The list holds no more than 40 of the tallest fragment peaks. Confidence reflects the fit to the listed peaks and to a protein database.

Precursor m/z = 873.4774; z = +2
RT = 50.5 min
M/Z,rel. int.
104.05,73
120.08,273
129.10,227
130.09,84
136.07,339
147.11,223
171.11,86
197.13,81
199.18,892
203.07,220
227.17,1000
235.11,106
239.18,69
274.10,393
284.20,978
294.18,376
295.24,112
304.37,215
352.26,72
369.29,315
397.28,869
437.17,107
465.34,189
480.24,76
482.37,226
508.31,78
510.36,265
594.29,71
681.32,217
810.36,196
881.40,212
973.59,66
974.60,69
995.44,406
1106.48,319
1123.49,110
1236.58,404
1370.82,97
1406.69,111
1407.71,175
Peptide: ILLGLLQNAESNADFK
Conf.: 99%
Mods: none; Formula: C78H128N20O25; Mass error: +2.5 ppm; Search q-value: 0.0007; Precursor neutral mass: 1744.940 Da; Residues the ladder does not order: A13-D14
Fragment annotation: y1 at 147.11, y2 at 294.18, y4 at 480.24, y5 at 594.29, y6 at 681.32, y7 at 810.36, y8 at 881.40, y9 at 995.44, y10 at 1123.49, y11 at 1236.58, y13 at 1406.69, b2 at 227.17, b4 at 397.28, b5 at 510.36, y1-H2O at 129.10, y1-NH3 at 130.09, y10-NH3 at 1106.48, a2 at 199.18, a4 at 369.29, a5 at 482.37, internal LG at 171.11, internal LLG at 284.20, immonium F at 120.08

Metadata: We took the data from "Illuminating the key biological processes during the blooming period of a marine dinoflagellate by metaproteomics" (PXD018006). organism=Prorocentrum donghaiense. The sample: material: cells (field phytoplankton); setting: coastal sea, dinoflagellate bloom area; extract: tryptic peptides, high-pH reversed-phase fraction. Digested with trypsin. Spectra were acquired by HCD fragmentation; the instrument was Q Exactive HF.